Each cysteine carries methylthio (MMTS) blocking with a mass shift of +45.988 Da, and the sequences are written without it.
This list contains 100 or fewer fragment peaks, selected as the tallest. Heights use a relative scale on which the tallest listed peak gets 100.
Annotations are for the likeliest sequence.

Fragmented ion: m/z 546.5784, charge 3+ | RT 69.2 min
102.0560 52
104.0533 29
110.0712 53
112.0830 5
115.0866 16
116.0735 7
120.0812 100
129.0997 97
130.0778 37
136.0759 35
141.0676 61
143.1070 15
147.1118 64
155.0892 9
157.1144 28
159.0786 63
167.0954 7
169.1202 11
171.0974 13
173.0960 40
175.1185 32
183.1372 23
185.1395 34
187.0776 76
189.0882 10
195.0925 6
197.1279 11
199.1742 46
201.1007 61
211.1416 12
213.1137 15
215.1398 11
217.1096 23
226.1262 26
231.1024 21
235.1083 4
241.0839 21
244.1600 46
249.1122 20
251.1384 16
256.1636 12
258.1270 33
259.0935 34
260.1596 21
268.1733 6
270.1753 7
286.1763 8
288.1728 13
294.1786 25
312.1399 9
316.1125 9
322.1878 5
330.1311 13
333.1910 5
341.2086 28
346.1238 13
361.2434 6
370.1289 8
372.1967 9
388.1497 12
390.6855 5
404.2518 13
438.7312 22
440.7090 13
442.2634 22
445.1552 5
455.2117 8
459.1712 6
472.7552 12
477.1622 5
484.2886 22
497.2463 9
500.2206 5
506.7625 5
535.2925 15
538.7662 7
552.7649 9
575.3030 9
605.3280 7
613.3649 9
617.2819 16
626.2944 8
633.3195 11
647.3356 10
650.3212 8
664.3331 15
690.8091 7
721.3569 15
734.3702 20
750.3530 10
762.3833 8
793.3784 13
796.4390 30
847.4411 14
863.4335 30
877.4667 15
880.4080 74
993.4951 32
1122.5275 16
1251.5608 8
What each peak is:
102.06: Imm-E
104.05: Imm-M
147.11: y1
159.08: a2
404.25: y3
440.71: y7++
497.25: y8++
535.29: y4
552.76: y9-H2O++
617.28: y10-H2O++
626.29: y10++
664.33: y5
690.81: y11++
793.38: y6
880.41: y7
993.50: y8
1122.53: y9
1251.56: y10
Possible sequences:
1. ADAEEEISEEMKEK, firm
Mods: none | Molecular formula: C66H108N16O30S | Calculated monoisotopic mass: 1636.7138 Da | Explained intensity: 22% | Cleavages seen: 10 of 13 | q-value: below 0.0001 | Precursor neutral mass: 1636.713 Da

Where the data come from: Species: Gallus gallus. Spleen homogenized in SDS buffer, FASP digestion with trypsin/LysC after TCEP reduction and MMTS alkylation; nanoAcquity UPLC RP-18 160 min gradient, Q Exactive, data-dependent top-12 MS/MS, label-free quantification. Recorded for this sample: strain: specific-pathogen-free White Leghorn; material: spleen; time: 4 days post-infection. The sample was digested using trypsin. Measured on Q Exactive.